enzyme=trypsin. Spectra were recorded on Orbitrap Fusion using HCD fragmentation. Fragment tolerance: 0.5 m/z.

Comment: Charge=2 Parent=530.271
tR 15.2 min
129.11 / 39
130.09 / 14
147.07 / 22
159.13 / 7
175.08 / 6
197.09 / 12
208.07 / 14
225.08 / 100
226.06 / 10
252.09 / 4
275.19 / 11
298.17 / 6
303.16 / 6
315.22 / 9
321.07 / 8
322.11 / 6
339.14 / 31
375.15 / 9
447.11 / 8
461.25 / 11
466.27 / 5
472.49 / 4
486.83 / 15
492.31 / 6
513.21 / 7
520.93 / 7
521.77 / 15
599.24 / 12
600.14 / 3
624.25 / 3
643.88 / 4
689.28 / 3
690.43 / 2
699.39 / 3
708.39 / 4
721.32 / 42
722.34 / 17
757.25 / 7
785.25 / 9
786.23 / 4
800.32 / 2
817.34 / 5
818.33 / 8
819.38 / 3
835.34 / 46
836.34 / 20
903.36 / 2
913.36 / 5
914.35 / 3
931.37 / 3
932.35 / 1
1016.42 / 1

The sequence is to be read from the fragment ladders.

Precursor at m/z 530.271 and 2+, hence neutral mass 1058.527 Da.

The y ions, taken from the C-terminus, build up from water plus a proton (19.018):
y1 147.07: +128.05 = K/Q
y2 275.19: +128.12 = K/Q
y3 461.25: +186.06 = W
y4 624.25: +163.00 = Y
y5 721.32: +97.07 = P
y6 835.34: +114.02 = N
The last y ion falls 224.19 short of MH+, which corresponds to a mass that would fit H + S

b ladder, starting at 1.007 for a proton, read from the N-terminus:
b2 225.08: +224.07 = a mass that would fit H + S
b3 339.14: +114.06 = N
b5 599.24: +260.10 = a mass that would fit E + M, or F + L/I, or L/I + M(+15.99), or P + Y
b6 785.25: +186.01 = W
b7 913.36: +128.11 = K/Q
The last b ion falls 128.16 short of MH+ minus water, which corresponds to K/Q

Sequence with mass gaps: (224.07 Da)NPYW(K/Q)(K/Q).

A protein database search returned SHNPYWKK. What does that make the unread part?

224.07 = SH (calculated 224.091)
Peptide mass: 1058.530 Da (calculated).

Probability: 0.99
Fragment matches: 129.11 [y1-H2O] | 147.07 [y1] | 159.13 [imm W] | 197.09 [a2] | 208.07 [b2-NH3] | 225.08 [b2] | 275.19 [y2] | 321.07 [b3-H2O] | 339.14 [b3] | 461.25 [y3] | 486.83 [y7 2+] | 599.24 [b5] | 600.14 [b5 M+1] | 624.25 [y4] | 721.32 [y5] | 722.34 [y5 M+1] | 757.25 [a6] | 785.25 [b6] | 786.23 [b6 M+1] | 818.33 [y6-NH3] | 819.38 [y6-NH3 M+1] | 835.34 [y6] | 836.34 [y6 M+1] | 913.36 [b7] | 914.35 [b7 M+1]